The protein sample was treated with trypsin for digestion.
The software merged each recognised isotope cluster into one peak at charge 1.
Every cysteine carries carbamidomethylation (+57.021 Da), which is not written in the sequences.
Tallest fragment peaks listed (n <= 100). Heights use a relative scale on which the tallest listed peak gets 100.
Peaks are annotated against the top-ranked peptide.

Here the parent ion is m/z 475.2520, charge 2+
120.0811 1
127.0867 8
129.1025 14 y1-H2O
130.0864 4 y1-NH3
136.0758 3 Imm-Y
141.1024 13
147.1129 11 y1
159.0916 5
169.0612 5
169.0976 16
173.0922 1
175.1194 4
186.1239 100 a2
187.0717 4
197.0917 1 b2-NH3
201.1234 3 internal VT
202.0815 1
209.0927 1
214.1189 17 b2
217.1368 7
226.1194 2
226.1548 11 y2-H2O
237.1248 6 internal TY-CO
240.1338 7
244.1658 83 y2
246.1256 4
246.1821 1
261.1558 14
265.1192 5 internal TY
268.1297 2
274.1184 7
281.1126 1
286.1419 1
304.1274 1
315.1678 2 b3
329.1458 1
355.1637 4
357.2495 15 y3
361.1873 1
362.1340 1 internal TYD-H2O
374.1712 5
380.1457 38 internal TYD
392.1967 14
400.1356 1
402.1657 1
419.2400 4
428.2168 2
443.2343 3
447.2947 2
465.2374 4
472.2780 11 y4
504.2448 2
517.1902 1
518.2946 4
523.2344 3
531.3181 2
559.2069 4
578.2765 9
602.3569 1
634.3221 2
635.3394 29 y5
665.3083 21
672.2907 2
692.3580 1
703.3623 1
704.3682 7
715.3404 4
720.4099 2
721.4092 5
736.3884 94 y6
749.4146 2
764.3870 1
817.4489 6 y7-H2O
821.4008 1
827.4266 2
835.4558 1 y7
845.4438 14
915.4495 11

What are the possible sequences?
NVTYDLPK
Assignment confidence: 99%

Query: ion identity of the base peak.
The annotation at m/z 186.1239 is a2, which stands for the first 2 residues (NV), charge 1+, minus CO.